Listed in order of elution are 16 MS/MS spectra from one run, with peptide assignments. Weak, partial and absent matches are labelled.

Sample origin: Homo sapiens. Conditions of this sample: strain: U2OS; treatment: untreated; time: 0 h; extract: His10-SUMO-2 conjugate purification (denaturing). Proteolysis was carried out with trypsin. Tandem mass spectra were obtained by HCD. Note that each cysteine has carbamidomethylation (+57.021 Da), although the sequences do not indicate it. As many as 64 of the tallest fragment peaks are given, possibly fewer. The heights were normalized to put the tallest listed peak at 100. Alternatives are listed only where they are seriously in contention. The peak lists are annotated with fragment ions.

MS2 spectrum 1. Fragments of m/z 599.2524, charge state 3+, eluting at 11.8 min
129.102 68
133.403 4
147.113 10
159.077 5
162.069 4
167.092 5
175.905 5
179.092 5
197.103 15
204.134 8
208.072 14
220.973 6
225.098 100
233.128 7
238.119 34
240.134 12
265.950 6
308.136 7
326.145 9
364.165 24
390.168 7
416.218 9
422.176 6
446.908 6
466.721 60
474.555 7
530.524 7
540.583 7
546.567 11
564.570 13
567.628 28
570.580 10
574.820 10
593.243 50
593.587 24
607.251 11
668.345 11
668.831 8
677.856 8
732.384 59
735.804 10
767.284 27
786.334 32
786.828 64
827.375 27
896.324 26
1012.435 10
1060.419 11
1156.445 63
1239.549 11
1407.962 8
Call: unknown

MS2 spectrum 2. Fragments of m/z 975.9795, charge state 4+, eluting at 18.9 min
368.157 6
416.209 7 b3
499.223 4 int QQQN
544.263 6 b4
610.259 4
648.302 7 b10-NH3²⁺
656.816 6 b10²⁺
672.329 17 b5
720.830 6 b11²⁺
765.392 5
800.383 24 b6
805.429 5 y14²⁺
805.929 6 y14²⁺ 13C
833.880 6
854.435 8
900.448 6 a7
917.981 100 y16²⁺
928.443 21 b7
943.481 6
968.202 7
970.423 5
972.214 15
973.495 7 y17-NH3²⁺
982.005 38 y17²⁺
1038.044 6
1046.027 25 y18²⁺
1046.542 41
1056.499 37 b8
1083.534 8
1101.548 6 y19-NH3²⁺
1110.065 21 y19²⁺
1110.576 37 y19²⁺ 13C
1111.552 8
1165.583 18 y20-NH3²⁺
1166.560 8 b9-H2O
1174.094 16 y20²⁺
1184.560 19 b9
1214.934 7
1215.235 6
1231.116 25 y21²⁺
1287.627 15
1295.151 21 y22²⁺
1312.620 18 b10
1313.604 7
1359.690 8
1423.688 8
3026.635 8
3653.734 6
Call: MQRQQQQQQQQNQQQQPQSSQGTRYQTRQAVK (confidence 0.90)
Order not fixed by the main ion series: M1-R3, P17-Q18, S19-K32

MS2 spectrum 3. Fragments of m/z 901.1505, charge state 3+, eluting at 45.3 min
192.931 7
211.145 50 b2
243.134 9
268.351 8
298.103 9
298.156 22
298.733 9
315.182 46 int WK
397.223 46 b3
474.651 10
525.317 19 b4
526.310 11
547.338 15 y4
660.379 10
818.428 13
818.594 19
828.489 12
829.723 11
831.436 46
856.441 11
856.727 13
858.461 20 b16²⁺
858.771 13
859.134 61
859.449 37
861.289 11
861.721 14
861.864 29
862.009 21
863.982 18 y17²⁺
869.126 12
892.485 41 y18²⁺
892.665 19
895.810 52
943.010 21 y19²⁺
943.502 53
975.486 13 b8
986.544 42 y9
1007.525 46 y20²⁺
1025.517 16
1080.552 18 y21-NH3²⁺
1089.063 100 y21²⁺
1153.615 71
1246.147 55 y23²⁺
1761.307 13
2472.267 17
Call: PIWKYETGPGGTSRGKPAVGDMLRK (confidence 0.90)
Order not fixed by the main ion series: P1-I2, P9-K16, P17-D21, M22-K25

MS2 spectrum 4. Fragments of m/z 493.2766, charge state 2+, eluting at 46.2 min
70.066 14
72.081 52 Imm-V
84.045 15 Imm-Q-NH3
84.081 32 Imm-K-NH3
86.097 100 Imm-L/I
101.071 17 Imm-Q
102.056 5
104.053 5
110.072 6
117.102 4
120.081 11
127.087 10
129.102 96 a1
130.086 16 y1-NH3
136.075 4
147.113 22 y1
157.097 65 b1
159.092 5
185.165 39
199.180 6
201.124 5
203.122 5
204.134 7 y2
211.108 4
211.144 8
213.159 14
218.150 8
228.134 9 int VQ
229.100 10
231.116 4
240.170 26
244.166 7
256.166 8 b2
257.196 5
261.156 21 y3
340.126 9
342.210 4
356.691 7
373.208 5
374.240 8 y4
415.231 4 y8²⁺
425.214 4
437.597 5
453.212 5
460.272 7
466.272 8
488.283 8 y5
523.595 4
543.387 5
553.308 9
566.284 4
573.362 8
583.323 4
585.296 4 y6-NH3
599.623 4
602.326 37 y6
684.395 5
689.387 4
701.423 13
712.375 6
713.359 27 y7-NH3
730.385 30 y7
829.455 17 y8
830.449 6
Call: [+43.0058]-LVQNNLGGK (confidence 0.99)
Order not fixed by the main ion series: none

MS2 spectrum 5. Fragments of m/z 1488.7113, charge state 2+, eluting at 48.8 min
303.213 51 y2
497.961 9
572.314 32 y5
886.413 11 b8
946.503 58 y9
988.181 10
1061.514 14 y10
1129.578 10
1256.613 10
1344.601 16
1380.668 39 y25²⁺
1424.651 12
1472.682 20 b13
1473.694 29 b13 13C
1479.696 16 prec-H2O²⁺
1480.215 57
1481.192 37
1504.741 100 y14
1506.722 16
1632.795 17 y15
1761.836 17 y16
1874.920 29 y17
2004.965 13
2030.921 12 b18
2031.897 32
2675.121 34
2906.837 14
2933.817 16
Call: SEPVKEESSELEQPFAQDTSSVGPDRK (confidence 0.90)
Order not fixed by the main ion series: S1-E2, P3-S8, S9-E10, P14-Q17, T19-V22, G23-D25, R26-K27

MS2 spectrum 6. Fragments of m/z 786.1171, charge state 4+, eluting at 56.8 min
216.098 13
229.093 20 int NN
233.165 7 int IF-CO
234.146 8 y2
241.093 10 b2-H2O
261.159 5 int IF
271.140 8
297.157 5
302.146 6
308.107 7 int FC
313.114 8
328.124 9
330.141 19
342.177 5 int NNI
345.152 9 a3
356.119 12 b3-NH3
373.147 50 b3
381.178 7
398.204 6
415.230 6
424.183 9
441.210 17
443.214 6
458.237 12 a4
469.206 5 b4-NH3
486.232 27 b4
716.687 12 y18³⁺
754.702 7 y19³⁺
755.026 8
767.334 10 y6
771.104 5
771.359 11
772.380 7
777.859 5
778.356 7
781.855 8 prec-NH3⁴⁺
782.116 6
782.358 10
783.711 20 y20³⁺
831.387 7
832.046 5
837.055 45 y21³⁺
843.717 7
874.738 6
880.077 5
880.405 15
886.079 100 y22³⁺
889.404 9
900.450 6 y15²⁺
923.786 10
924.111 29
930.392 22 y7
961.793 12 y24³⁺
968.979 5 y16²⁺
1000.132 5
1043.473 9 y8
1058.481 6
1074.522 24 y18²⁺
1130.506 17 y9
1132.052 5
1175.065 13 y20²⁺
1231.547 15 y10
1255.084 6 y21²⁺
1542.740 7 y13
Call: [+43.0058]-TNNIFCSNPNHRTPTLTSIYCRGCSK (confidence 0.99)
Order not fixed by the main ion series: T1-N2, P9-N10, R12-T13, P14-L16, C21-C24, S25-K26

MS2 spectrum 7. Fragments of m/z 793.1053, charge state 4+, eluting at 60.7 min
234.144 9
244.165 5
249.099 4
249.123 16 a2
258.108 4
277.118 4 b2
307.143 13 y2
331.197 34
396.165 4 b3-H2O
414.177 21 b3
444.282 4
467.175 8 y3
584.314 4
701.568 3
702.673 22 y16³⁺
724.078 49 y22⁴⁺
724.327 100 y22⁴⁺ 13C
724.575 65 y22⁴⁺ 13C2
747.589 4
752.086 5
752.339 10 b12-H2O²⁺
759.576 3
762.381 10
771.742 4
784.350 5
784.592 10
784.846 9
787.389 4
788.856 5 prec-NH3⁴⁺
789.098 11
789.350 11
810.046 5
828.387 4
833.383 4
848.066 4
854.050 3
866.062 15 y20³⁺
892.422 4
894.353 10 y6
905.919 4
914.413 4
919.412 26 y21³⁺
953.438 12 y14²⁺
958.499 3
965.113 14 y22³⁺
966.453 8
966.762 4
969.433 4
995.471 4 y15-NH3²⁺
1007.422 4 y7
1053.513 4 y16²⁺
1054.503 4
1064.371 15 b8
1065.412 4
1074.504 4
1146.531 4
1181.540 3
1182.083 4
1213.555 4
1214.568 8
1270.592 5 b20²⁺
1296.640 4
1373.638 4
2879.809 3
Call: FEHCNFNDVTTRLRENELTYYCCK (confidence 0.90)
Order not fixed by the main ion series: F1-E2, N5-D8, V9-T10, T11-E17, T19-Y20, C23-K24

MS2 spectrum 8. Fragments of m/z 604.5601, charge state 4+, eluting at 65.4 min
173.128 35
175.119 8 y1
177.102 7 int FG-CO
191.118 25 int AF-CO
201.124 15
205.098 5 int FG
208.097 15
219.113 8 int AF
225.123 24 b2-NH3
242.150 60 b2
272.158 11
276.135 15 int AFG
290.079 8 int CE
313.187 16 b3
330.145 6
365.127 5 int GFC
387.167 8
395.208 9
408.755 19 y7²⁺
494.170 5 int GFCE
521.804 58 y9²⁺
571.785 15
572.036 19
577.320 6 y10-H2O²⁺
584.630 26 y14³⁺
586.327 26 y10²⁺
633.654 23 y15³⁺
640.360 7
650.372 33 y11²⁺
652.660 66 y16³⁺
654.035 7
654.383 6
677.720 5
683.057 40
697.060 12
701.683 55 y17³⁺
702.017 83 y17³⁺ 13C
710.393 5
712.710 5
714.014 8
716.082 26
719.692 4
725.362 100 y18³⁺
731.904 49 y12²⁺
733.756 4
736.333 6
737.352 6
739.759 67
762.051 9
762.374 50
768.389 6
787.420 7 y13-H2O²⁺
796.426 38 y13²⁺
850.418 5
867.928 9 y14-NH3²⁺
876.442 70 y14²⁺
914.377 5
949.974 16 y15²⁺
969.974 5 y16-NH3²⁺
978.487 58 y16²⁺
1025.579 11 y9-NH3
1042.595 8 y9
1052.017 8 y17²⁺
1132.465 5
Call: LQAFGFCEYKEPESTLRALR (confidence 0.99)
Order not fixed by the main ion series: L1-Q2, P12-E13, S14-L19

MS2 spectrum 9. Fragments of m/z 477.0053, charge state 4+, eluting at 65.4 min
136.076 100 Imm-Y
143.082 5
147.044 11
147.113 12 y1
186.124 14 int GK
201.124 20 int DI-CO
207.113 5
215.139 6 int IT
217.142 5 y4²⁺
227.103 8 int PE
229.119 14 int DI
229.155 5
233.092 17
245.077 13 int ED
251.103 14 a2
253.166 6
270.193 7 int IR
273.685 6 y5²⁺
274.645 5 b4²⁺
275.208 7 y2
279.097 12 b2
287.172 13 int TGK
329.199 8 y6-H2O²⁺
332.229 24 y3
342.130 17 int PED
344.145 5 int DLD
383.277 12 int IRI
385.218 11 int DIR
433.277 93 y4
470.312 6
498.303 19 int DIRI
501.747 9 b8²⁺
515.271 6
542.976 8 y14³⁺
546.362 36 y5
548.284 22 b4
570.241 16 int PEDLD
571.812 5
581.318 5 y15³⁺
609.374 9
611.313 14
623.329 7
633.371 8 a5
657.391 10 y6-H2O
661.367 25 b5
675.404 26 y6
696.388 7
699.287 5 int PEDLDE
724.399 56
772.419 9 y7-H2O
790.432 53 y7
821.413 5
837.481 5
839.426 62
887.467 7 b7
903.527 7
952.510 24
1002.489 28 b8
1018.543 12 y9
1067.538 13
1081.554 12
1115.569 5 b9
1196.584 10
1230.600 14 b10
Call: YDIRIPEDLDEITGKK (confidence 0.99)
Order not fixed by the main ion series: I3-R4, P6-E7

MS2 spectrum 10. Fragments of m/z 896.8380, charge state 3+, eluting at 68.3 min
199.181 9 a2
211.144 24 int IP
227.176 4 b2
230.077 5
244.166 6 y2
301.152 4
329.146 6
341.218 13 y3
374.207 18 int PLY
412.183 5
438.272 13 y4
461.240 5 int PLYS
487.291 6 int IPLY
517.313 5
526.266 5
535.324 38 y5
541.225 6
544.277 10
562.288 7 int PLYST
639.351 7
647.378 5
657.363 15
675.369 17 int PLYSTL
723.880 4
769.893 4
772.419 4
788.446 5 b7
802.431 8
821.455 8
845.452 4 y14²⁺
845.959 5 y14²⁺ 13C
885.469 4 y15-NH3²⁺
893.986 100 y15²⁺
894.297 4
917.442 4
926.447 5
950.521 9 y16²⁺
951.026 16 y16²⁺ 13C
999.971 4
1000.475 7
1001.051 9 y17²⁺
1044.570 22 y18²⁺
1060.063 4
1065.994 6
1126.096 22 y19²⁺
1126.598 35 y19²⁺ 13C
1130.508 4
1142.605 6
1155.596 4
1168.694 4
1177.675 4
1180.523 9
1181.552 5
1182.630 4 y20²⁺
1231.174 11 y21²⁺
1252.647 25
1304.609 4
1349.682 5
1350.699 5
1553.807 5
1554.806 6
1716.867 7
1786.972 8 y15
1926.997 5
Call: IIPLYSTLPPQQQQRIFEPPPPK with an M+1 precursor (confidence 0.90)
Order not fixed by the main ion series: P10-E18, P22-K23

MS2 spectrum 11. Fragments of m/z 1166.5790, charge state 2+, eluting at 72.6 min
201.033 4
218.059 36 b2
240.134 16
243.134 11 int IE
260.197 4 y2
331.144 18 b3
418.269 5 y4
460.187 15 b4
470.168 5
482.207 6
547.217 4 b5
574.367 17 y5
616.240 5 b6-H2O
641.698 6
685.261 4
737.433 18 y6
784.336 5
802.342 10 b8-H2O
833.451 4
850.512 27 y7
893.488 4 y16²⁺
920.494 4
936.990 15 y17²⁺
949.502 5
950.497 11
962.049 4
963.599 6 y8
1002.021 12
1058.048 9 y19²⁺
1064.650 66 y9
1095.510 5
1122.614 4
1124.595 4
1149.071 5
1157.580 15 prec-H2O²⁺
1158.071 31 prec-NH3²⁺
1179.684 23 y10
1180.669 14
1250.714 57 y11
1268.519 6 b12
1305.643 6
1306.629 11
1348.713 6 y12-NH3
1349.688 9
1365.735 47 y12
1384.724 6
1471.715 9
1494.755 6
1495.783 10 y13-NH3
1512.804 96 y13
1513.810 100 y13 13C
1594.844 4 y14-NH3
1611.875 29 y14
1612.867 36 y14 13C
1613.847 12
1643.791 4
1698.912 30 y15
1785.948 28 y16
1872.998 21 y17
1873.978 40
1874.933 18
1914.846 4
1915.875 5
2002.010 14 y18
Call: GCIESSSVFDADTLLYRGTLK (confidence 0.99)
Order not fixed by the main ion series: G1-C2, G18-T19, L20-K21

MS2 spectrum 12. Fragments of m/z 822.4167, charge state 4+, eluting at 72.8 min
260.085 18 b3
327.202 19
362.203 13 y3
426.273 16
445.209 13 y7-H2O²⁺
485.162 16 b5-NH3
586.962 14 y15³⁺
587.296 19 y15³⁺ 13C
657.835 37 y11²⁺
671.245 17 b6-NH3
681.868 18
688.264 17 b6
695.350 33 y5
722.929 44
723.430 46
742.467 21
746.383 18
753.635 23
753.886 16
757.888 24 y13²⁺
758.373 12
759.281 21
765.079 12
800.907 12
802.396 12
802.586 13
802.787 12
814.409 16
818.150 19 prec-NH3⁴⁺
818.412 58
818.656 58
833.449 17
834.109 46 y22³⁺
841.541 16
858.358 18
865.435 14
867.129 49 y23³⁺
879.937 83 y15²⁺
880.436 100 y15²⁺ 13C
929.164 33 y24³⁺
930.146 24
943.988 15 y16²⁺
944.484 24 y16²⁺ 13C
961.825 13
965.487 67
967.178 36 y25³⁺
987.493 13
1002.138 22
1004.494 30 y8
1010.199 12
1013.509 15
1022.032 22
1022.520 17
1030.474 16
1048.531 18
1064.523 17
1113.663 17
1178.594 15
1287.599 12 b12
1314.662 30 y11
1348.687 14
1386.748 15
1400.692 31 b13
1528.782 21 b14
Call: SGDQNWVSVSRAIKPFAEPGRPPDWFSQK (confidence 0.90)
Order not fixed by the main ion series: S1-D3, S8-A12, P15-F16, A17-E18, P19-R21, P22-D24, W25-F26, S27-K29

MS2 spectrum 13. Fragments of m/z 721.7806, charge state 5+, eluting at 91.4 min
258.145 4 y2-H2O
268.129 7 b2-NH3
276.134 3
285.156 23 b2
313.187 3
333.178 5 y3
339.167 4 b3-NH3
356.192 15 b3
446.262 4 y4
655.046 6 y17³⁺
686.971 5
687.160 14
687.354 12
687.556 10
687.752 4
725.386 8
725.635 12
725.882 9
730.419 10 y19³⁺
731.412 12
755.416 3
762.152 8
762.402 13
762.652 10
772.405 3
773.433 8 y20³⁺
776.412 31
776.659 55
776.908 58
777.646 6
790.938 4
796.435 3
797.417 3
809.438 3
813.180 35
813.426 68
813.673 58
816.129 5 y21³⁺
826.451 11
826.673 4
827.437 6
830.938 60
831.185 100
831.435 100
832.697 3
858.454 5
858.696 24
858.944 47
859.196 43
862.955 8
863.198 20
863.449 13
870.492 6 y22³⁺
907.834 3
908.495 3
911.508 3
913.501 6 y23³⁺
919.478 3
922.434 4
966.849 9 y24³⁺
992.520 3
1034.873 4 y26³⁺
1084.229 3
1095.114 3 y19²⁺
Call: [+43.0058]-LQAFGFCEYKEPESTLRALRLLHDLQIGEK (confidence 0.90)
Order not fixed by the main ion series: L1-Q2, G5-F6, P12-E13, S14-Q26, G28-K30

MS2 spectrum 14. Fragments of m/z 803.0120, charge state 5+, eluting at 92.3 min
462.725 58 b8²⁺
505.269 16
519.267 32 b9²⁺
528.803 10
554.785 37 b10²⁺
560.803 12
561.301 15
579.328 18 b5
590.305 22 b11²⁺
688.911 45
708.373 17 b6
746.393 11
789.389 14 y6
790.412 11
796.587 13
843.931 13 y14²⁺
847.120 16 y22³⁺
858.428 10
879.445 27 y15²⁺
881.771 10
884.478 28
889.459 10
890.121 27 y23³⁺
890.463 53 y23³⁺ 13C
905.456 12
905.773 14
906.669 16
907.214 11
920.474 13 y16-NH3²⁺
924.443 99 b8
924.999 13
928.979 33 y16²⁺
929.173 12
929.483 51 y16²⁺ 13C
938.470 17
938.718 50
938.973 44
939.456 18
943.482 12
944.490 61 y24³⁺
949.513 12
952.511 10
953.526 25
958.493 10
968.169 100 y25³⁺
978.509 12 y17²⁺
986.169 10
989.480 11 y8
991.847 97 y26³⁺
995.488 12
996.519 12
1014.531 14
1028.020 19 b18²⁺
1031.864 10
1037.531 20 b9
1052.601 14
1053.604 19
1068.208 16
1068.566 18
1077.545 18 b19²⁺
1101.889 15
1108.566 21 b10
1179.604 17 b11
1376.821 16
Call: KHEAIETDIAAYEERVQAVVAVARELEAENYHDIK with an M+1 precursor (confidence 0.90)
Order not fixed by the main ion series: K1-I5, T7-D8, E14-A18, V22-E27, A28-E29, N30-K35

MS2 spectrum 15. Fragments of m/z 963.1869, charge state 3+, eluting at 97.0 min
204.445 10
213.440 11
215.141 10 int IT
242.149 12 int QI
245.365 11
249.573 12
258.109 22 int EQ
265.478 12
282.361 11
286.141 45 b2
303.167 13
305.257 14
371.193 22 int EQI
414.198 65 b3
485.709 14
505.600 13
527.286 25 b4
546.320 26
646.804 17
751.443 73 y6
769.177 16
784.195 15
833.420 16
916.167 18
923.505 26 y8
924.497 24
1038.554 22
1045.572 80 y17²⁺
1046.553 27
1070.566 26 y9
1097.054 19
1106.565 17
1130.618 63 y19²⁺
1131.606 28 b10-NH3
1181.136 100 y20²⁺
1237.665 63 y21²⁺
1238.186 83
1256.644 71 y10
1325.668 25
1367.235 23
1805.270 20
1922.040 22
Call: [+43.0058]-LEQITGLPRPEIIQWFGDTRYALK (confidence 0.90)
Order not fixed by the main ion series: L1-E2, G6-L7, P8-Q14, G17-D18, T19-K24

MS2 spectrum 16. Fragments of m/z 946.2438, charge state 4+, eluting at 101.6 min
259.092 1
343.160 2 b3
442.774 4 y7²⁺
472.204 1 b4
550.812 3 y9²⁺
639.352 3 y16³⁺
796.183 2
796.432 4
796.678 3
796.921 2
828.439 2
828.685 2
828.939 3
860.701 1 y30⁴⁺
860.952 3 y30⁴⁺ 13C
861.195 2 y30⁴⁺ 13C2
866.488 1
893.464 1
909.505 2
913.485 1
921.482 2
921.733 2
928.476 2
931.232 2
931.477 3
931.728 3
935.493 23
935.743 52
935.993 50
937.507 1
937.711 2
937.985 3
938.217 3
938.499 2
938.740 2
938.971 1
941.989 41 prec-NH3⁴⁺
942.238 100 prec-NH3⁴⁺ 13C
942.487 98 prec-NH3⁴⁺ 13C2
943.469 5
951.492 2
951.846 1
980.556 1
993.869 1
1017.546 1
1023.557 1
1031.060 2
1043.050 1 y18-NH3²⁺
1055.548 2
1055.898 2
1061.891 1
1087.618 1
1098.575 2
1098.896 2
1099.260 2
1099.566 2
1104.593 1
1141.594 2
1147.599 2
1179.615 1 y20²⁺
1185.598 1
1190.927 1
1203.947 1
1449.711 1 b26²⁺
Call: [+43.0058]-GLEEENAQLRGALQQGEAFQRALESELQQLRAR (confidence 0.60) / something unlisted (confidence 0.40)